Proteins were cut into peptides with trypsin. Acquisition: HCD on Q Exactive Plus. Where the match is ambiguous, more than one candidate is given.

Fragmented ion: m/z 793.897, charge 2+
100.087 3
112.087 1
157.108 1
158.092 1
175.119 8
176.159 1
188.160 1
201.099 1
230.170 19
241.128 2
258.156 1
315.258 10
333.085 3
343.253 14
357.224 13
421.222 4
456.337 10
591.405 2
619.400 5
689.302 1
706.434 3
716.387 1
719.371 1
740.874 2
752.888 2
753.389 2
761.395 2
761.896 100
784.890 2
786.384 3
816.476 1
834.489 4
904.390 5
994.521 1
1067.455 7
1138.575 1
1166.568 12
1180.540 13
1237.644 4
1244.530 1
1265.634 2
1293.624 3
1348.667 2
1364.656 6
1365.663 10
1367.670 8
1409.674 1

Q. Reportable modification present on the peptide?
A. Yes, specifically a TMT 6/10/11-plex tag on the N-terminus, carbamidomethylation on C6 and oxidation on M10.

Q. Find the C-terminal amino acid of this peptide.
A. R (arginine).

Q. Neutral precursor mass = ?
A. Neutral mass = 2 × (m/z − 1.00728) = 1585.779 Da.

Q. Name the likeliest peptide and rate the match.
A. [+229.1629]-ILYSQC[+57.0215]GDVM[+15.9949]R - very strong

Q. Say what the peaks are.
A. 112.087 imm(R-NH3), 157.108 y1-H2O, 158.092 y1-NH3, 175.119 y1, 230.170 cleaved tag, 258.156 y2-CH4SO, 315.258 a1, 333.085 int. C[+57.0215]GD, 343.253 b1, 357.224 y3-CH4SO, 421.222 y3, 456.337 b2, 591.405 a3, 619.400 b3, 689.302 y6-CH4SO, 706.434 b4, 761.896 p-CH4SO^2+, 784.890 p-H2O^2+, 816.476 b5-H2O, 834.489 b5, 904.390 y8-CH4SO, 994.521 b6, 1067.455 y9-CH4SO, 1138.575 a8, 1166.568 b8, 1180.540 y10-CH4SO, 1237.644 a9, 1244.530 y10, 1265.634 b9, 1348.667 b10-CH4SO

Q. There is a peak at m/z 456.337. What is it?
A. Ion b2 is the peak at m/z 456.337: the first 2 residues (IL), charge 1+.

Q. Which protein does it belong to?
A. Myosin light polypeptide 6 (MYL6, P02607), residues 27 to 37.

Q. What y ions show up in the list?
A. y1, y3 and y10.

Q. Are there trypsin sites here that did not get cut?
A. No site was missed.